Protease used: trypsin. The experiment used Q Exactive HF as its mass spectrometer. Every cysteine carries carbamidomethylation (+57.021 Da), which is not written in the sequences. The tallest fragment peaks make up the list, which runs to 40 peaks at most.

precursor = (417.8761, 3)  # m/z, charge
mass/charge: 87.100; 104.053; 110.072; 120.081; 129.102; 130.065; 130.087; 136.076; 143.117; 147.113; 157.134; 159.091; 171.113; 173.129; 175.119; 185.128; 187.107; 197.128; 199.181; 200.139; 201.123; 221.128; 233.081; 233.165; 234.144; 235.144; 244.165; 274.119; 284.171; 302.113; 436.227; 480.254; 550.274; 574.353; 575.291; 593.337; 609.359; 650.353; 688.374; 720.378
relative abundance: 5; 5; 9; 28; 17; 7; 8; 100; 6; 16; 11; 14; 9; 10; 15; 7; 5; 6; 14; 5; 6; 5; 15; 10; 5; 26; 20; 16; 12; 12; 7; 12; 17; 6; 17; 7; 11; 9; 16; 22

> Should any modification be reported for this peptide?
No modifications to list.

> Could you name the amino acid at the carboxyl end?
Lysine (K).

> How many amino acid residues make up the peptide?
It has 9 residues.

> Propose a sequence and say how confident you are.
YVDWLYQHK (99%)

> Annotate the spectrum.
Y immonium = 136.08; a2 = 235.14; y4 = 575.29; y1-H2O = 129.10; y1 = 147.11; y5 = 688.37; W immonium = 159.09; y2 = 284.17; H immonium = 110.07; y1-NH3 = 130.09